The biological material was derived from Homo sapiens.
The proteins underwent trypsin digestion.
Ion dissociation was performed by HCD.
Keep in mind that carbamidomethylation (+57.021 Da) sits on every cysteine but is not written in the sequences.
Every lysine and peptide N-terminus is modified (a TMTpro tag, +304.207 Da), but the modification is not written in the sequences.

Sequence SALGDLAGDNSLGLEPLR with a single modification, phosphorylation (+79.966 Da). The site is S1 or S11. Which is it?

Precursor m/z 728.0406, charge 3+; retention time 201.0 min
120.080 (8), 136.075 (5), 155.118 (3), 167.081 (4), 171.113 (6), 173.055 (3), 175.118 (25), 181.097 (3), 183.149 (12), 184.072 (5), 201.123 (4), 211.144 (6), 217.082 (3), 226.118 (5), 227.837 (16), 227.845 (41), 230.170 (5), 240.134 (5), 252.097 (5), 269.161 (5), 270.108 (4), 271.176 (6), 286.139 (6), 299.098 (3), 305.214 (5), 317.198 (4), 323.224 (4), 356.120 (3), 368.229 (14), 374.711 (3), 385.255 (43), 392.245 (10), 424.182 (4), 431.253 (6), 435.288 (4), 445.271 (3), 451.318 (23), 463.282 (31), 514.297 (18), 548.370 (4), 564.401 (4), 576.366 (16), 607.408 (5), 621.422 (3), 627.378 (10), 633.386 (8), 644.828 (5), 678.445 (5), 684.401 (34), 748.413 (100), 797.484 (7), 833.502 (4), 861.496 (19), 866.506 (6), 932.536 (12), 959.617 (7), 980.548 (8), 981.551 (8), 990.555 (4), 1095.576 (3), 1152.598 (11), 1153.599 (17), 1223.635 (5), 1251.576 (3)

There is a fit between b2 at 463.282, b5 at 748.413 and b6 at 861.496 and S11, and none between b2 at 463.282, b5 at 748.413 and b6 at 861.496 and S1. The modification is assigned to S11: SALGDLAGDNS(ph)LGLEPLR.

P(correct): 0.99
Fragment annotation: y1 +R = 175.118, y3 +PL = 385.255, y4 +E = 514.297, y5 +L = 627.378, y6 +G = 684.401, y7 +L = 797.484, b1 +S = 392.245, b2 +A = 463.282, b3 +L = 576.366, b4 +G = 633.386, b5 +D = 748.413, b6 +L = 861.496, b7 +A = 932.536, y2-NH3 = 271.176, y3-NH3 = 368.229, y8-H3PO4 = 866.506, y9-H3PO4 = 980.548, y10-H3PO4 = 1095.576, y11-H3PO4 = 1152.598, y12-H3PO4 = 1223.635, b2-H2O = 445.271, a2 = 435.288, a3 = 548.370, a6 = 833.502, int. LG = 171.113, int. GD = 173.055, int. PL-CO = 183.149, int. PL = 211.144, int. LGD = 286.139, whole tag = 305.214, y9-H3PO4 13C = 981.551